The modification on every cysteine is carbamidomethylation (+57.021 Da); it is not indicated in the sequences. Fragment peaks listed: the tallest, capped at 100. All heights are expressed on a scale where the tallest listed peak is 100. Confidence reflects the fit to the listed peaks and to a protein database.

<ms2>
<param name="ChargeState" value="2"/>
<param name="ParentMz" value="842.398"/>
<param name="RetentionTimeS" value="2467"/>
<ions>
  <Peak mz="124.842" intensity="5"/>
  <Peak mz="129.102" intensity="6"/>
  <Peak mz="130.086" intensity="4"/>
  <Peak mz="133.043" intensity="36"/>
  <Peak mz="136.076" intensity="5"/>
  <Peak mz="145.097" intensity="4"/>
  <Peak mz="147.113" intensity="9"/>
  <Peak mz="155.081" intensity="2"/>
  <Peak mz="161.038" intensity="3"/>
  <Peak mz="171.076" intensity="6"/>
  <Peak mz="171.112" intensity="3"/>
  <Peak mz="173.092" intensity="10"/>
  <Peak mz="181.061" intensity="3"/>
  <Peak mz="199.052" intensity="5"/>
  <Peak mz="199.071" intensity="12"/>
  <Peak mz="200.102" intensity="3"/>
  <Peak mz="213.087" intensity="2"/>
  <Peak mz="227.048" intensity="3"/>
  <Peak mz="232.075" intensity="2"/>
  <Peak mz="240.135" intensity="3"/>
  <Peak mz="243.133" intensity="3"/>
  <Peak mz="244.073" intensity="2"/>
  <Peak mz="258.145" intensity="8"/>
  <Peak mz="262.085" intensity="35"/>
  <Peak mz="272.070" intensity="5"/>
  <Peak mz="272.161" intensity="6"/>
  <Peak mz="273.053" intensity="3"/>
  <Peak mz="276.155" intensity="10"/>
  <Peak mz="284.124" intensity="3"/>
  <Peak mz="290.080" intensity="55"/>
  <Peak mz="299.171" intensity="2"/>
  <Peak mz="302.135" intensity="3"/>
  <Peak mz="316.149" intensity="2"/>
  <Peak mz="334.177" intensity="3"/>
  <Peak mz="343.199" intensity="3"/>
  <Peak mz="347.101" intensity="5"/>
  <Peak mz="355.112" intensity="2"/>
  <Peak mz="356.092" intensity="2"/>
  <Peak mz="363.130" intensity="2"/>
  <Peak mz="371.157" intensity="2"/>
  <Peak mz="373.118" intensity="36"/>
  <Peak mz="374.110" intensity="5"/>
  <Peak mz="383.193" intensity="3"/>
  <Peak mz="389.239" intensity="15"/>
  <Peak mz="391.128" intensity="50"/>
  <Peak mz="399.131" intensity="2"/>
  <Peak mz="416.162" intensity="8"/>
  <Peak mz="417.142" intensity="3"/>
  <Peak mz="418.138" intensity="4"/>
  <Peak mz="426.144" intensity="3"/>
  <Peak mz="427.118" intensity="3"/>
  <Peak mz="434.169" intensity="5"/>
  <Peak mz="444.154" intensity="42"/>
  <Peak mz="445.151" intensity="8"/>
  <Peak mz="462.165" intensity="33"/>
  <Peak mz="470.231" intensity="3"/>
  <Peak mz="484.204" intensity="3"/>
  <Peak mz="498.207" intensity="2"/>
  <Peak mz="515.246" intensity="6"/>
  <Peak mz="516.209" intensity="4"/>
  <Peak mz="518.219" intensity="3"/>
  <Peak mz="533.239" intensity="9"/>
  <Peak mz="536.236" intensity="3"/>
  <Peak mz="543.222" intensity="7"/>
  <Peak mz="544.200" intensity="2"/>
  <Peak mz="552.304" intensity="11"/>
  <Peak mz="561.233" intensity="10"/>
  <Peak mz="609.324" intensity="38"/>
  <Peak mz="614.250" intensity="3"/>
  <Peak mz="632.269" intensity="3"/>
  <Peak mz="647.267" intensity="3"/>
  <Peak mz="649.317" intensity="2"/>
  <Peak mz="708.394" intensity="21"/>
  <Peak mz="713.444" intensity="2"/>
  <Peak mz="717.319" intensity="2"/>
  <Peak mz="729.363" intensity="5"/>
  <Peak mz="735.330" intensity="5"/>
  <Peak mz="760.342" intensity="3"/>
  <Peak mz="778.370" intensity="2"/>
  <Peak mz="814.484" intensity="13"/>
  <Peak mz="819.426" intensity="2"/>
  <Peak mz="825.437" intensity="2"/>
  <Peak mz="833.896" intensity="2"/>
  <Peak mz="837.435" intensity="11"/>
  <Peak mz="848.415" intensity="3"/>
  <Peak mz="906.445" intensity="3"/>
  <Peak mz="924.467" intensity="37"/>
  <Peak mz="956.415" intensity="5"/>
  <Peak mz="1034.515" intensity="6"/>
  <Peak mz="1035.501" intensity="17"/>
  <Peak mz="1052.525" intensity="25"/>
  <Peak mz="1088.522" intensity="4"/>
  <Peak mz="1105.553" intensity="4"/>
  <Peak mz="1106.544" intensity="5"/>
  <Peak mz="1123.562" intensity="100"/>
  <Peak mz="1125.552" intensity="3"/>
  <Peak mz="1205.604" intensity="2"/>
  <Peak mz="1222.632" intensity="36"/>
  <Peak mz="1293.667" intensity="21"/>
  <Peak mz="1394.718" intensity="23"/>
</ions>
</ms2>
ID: CETAVAQSEVGYLEK
Match probability: 0.99
PTMs: only the fixed ones | Calculated mass: 1682.7822 Da | Explained intensity: 81% | Backbone bonds with an ion: 13 of 14 | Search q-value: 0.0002
Assignments:
  129.10 y1-H2O
  130.09 y1-NH3
  133.04 a1
  136.08 immonium Y
  145.10 int TA-CO
  147.11 y1
  155.08 int TA-H2O
  171.11 int AV
  173.09 int TA
  200.10 int AQ
  243.13 int LE
  258.15 y2-H2O
  262.09 a2
  272.07 b2-H2O
  272.16 int TAV
  276.16 y2
  284.12 int ETA-H2O
  290.08 b2
  299.17 int VAQ
  302.14 int ETA
  316.15 int SEV
  334.18 int GYL
  343.20 int TAVA
  363.13 a3
  373.12 b3-H2O
  389.24 y3
  391.13 b3
  434.17 a4
  444.15 b4-H2O
  462.17 b4
  533.24 a5
  543.22 b5-H2O
  552.30 y4
  561.23 b5
  609.32 y5
  632.27 b6
  708.39 y6
  819.43 y7-H2O
  837.44 y7
  924.47 y8
  1034.52 y9-H2O
  1035.50 y9-NH3
  1052.53 y9
  1105.55 y10-H2O
  1106.54 y10-NH3
  1123.56 y10
  1205.60 y11-NH3
  1222.63 y11
  1293.67 y12
  1394.72 y13

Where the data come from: Experimental condition: organism: Metallosphaera javensis and Candidatus Micrarchaeota ARM-1; material: whole cells; treatment: co-culture with symbiont ARM-1. The proteins underwent trypsin digestion. The spectra come from Orbitrap Exploris 480, and fragmentation was by HCD.